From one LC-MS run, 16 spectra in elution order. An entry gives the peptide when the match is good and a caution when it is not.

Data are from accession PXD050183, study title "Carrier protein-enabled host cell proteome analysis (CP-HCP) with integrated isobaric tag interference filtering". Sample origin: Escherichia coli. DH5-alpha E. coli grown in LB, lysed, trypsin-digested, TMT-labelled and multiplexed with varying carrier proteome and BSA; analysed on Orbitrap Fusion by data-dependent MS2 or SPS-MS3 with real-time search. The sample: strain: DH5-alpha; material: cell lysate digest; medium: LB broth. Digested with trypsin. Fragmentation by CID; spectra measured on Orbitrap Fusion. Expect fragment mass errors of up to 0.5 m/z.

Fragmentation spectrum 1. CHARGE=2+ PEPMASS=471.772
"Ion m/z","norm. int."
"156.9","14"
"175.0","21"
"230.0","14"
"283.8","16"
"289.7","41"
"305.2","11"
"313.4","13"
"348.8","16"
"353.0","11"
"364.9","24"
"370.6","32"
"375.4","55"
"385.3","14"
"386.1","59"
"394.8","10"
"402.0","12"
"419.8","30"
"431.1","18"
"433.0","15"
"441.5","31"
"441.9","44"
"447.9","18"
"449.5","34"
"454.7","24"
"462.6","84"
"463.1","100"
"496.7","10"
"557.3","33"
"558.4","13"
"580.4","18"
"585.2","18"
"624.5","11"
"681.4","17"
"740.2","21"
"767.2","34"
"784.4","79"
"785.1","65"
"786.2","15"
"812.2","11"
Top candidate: [TMT6plex]-GVHTGSR
Match probability: 70%
Annotation:
156.9 → y1-H2O
175.0 → y1
386.1 → b2
463.1 → precursor-H2O^2+
557.3 → y5
558.4 → y5 isotope
624.5 → b4
681.4 → b5

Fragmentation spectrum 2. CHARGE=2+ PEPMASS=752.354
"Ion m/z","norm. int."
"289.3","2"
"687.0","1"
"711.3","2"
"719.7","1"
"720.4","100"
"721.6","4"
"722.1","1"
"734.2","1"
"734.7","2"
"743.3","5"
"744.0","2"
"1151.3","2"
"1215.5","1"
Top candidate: [TMT6plex]-DAM[Oxidation]FTTSSENR
Match probability: 40%
Annotation:
289.3 → y2
743.3 → precursor-H2O^2+
1215.5 → b9

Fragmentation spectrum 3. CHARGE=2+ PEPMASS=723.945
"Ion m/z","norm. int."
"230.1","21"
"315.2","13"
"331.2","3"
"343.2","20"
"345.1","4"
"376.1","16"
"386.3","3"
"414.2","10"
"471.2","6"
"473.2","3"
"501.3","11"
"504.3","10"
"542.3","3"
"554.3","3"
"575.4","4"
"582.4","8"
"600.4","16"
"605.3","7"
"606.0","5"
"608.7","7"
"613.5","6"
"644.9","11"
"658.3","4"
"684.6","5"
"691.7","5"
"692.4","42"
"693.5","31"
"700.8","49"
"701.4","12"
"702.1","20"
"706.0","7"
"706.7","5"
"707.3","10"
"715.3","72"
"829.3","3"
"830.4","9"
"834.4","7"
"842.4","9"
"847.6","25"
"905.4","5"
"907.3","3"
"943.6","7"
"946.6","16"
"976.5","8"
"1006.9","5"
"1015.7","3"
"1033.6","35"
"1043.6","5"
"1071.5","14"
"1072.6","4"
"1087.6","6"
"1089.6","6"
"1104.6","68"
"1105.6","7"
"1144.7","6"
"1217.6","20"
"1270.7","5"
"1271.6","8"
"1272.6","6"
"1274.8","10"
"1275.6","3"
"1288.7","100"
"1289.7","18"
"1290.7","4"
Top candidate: [TMT6plex]-LQAAATSAQK[TMT6plex]
Match probability: 90%
Could also be: [TMT6plex]-IASVQNTQK[TMT6plex] - 5%
Another sequence also explains some of the peaks.
Annotation, assuming the first:
315.2 → a1
343.2 → b1
376.1 → y1
471.2 → b2
504.3 → y2
542.3 → b3
575.4 → y3
715.3 → precursor-H2O^2+
834.4 → y6
905.4 → y7
943.6 → b8
976.5 → y8
1043.6 → a9
1071.5 → b9
1072.6 → b9 isotope
1087.6 → y9-NH3
1104.6 → y9
1105.6 → y9 isotope

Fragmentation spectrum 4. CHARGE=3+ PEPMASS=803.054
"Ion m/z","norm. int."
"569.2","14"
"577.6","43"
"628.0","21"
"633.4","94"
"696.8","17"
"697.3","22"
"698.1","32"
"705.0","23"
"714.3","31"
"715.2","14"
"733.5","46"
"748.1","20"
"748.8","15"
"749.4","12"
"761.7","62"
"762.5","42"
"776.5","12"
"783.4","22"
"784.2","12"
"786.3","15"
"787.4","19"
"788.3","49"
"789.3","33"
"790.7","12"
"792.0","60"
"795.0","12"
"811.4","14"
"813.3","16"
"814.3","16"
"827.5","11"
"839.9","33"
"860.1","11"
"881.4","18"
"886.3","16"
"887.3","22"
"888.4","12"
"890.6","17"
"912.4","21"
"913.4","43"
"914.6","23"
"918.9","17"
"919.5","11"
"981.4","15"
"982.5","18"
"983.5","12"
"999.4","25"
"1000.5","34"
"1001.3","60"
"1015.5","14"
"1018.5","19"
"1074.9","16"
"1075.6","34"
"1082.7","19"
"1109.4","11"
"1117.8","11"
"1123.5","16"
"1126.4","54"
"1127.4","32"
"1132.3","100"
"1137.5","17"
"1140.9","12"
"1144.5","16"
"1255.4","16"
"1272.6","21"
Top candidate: no confident match

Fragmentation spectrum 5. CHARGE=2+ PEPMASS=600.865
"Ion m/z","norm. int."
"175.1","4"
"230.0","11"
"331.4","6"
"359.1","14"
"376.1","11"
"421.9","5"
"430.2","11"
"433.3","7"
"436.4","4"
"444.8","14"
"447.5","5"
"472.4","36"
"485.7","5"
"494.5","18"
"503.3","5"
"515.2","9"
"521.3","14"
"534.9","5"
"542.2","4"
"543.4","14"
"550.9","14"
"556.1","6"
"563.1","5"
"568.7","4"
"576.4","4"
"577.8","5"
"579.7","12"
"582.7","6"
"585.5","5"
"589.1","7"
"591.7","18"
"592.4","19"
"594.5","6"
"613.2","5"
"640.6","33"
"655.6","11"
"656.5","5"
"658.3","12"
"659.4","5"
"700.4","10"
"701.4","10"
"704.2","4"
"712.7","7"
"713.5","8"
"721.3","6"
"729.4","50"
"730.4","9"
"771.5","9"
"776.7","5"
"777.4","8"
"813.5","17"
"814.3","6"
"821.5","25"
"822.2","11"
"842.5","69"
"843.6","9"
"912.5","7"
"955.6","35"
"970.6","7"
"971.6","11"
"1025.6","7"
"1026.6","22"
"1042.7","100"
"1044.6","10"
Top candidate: [TMT6plex]-EALGELLAR
Match probability: 85%
Annotation:
175.1 → y1
331.4 → a1
359.1 → y3 or b1
430.2 → b2
472.4 → y4
515.2 → a3
543.4 → b3
591.7 → precursor-H2O^2+
658.3 → y6
659.4 → y6 isotope
701.4 → a5
729.4 → b5
730.4 → b5 isotope
771.5 → y7
842.5 → y8
843.6 → y8 isotope
955.6 → b7
1026.6 → b8

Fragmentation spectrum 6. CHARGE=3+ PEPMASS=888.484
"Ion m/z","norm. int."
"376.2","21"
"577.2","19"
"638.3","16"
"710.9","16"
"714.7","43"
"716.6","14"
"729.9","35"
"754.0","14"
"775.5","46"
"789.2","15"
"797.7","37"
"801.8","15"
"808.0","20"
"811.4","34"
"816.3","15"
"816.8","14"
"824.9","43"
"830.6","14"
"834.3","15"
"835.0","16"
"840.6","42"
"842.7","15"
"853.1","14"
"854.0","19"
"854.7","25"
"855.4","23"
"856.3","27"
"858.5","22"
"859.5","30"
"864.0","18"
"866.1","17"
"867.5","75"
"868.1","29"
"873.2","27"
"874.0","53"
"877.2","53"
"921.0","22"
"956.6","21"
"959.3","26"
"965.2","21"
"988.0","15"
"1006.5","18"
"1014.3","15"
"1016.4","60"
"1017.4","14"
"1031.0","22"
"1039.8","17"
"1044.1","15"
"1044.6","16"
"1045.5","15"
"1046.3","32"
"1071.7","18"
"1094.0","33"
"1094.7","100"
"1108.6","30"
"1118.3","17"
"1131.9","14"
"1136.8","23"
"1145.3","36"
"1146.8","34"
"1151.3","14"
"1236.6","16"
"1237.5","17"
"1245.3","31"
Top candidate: no peptide assigned

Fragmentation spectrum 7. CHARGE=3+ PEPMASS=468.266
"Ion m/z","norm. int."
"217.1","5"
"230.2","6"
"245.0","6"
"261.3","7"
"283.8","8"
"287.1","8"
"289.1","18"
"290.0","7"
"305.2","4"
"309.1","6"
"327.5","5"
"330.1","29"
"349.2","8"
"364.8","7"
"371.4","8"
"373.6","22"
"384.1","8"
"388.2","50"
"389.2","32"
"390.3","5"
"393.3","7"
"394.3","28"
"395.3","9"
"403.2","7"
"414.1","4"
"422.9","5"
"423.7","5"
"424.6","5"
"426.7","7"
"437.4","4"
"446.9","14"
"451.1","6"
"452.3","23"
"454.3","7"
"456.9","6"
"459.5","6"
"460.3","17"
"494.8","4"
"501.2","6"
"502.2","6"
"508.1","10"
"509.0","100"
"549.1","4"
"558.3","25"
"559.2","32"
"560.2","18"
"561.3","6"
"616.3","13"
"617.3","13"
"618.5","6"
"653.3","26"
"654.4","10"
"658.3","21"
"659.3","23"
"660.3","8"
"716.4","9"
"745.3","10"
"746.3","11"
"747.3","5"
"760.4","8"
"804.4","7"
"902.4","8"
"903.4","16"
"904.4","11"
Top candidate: unknown

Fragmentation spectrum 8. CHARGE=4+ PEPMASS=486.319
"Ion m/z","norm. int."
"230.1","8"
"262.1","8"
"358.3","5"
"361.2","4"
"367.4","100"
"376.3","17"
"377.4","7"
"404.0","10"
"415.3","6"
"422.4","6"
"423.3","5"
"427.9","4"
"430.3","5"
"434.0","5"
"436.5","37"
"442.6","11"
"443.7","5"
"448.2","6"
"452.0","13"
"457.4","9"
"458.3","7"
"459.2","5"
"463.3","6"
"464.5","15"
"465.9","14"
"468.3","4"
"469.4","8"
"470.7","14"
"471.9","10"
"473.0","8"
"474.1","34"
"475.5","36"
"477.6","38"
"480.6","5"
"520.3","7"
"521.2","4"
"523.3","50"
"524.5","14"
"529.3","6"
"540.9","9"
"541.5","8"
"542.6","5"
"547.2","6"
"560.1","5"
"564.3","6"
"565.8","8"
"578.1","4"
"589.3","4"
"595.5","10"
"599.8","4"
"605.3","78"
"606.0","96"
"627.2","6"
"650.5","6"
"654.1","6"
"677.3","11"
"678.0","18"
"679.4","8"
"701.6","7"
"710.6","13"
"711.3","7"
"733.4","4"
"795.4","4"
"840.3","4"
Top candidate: no peptide assigned

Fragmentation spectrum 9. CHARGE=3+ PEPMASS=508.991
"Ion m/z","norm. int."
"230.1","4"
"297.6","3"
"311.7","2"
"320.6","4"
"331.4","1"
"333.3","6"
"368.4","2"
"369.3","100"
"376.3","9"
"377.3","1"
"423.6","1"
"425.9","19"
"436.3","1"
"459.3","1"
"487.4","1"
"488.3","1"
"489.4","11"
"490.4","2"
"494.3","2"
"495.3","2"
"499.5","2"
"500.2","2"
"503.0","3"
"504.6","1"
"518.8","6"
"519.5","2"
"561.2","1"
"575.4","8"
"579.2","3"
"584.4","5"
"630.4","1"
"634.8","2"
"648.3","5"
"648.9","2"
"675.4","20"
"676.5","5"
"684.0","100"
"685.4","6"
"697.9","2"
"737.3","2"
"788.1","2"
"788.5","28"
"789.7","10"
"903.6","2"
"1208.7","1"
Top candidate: [TMT6plex]-SATGK[TMT6plex]M[Oxidation]VK[TMT6plex]
Match probability: 50%
Annotation:
311.7 → y3^2+
376.3 → y1
377.3 → y1 isotope
489.4 → b3
490.4 → b3 isotope
503.0 → precursor-H2O^3+
518.8 → y5^2+
575.4 → b7^2+
903.6 → b5

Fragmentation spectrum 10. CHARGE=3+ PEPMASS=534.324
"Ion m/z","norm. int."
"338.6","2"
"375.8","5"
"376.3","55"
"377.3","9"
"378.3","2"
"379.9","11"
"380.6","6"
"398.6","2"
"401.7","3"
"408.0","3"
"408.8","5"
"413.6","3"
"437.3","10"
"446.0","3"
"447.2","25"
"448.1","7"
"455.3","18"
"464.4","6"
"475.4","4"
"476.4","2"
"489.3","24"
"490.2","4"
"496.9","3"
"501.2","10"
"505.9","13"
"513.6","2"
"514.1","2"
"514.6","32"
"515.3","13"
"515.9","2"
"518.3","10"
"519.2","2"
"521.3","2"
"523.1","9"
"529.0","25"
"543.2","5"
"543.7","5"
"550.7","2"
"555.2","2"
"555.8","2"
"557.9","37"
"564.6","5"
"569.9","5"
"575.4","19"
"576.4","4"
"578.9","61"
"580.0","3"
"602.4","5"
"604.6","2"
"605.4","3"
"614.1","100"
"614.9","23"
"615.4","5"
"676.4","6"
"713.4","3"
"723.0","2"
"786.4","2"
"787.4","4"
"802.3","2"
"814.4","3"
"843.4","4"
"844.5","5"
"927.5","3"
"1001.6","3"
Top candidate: unassigned

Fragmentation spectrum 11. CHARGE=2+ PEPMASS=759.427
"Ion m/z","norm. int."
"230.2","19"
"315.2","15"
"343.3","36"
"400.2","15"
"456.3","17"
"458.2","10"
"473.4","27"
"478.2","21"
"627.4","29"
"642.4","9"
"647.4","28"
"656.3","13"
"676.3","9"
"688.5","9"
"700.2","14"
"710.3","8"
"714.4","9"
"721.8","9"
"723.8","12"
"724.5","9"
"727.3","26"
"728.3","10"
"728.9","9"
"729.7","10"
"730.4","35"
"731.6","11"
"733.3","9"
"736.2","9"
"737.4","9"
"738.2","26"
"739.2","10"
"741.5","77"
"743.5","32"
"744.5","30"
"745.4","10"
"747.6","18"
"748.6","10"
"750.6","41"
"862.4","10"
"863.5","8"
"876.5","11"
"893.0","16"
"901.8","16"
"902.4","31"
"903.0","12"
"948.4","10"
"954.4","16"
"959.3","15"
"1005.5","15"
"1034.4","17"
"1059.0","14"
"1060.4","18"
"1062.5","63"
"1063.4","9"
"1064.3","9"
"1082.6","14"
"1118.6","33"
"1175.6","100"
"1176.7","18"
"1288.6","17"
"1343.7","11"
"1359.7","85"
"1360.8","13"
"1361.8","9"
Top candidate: [TMT6plex]-IIGGGMPVGAFGGR
Match probability: 90%
Annotation:
315.2 → a1
343.3 → b1
456.3 → b2
627.4 → b5
730.4 → a6
750.6 → precursor-H2O^2+
948.4 → y10
1005.5 → y11
1062.5 → y12
1063.4 → y12 isotope
1082.6 → b10
1175.6 → y13
1176.7 → y13 isotope
1343.7 → b13

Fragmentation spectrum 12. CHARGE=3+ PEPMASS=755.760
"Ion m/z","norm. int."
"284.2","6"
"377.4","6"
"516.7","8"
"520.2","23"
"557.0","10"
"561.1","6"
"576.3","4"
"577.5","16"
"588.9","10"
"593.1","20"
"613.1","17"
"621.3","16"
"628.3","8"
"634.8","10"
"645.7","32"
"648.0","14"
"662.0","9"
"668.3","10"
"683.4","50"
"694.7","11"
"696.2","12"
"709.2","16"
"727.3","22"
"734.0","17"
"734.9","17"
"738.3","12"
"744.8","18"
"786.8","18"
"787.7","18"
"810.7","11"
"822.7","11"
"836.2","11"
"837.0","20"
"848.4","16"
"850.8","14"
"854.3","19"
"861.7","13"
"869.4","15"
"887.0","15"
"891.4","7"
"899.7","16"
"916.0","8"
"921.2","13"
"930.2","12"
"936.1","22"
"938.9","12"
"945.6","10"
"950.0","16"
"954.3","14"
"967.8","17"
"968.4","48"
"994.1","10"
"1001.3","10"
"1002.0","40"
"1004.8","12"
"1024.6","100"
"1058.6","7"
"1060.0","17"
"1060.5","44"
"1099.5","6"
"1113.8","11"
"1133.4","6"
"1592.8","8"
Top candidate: unknown

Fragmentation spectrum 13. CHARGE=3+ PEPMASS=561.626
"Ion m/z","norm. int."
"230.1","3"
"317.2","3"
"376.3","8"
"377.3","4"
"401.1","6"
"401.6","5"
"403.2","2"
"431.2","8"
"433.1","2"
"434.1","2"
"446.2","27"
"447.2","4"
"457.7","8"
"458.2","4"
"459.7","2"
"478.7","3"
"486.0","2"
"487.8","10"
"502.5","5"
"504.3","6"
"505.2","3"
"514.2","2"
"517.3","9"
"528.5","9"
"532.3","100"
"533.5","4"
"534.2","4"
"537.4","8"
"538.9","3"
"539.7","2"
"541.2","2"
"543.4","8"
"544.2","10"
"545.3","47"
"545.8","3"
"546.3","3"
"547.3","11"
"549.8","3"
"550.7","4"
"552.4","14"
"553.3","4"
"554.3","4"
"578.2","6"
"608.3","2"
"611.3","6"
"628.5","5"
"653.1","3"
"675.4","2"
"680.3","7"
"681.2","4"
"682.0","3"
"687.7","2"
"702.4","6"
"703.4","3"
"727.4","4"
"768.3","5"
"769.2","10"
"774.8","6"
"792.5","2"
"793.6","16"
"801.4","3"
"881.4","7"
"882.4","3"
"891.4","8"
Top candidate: no peptide assigned

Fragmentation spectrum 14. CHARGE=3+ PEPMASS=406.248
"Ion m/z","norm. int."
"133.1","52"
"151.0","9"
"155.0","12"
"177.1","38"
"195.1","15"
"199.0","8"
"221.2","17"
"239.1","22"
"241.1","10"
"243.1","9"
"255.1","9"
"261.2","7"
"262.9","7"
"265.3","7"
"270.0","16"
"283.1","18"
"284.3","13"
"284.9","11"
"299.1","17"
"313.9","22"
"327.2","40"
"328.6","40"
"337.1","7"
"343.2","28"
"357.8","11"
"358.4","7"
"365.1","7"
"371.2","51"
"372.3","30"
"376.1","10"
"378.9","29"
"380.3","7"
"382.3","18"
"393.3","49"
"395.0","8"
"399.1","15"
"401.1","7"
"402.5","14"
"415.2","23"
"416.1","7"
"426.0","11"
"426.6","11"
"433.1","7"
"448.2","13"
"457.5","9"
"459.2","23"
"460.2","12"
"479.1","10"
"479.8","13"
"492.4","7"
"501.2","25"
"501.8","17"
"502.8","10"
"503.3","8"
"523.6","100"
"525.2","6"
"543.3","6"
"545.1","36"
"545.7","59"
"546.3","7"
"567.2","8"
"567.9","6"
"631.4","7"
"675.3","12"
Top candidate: no confident match

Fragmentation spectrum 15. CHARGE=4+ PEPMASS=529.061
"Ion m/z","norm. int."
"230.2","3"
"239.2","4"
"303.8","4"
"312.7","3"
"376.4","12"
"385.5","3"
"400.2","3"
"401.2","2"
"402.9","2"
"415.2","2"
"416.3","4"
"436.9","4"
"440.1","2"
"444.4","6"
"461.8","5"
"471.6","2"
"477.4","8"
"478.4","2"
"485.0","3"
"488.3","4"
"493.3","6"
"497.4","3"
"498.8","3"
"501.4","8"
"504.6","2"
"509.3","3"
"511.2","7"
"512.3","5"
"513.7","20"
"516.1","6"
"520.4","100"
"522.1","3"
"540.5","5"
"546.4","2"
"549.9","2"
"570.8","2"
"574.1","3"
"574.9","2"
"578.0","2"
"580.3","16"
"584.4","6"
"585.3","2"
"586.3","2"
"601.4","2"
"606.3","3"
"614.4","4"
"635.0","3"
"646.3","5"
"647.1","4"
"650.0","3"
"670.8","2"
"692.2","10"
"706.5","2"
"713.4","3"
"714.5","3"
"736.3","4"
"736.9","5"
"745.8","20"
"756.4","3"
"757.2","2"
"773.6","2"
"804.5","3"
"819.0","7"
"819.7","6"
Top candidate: [TMT6plex]-VALAENDLHVPTFTK[TMT6plex]
Match probability: 90%
Annotation:
376.4 → y1
477.4 → y2
478.4 → y2 isotope
513.7 → b3
692.2 → y10-H2O^2+
713.4 → b5
745.8 → b12^2+

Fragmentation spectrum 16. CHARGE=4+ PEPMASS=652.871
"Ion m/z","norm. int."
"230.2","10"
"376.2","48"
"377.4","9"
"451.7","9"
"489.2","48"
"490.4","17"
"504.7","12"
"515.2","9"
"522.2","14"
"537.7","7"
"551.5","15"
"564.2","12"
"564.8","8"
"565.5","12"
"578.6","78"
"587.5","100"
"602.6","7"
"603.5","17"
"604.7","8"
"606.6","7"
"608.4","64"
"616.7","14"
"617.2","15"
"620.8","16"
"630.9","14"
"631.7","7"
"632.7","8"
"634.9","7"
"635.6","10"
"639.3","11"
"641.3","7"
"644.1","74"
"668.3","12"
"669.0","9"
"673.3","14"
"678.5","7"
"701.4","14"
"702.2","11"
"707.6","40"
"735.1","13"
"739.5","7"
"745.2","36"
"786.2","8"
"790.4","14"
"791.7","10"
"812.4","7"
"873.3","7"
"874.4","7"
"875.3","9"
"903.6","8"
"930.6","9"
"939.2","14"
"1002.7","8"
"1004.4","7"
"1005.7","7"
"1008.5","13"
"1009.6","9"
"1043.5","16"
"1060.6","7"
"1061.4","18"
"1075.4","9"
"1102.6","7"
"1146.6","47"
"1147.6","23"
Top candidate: [TMT6plex]-EELTEASNELFSLIASGVIK[TMT6plex]
Match probability: 90%
Annotation:
376.2 → y1
377.4 → y1 isotope
489.2 → y2
490.4 → y2 isotope
632.7 → y10^2+
673.3 → b10^2+
790.4 → b12^2+
874.4 → a6
903.6 → b14^2+
939.2 → b15^2+
1004.4 → y17^2+
1060.6 → b18^2+
1061.4 → y18^2+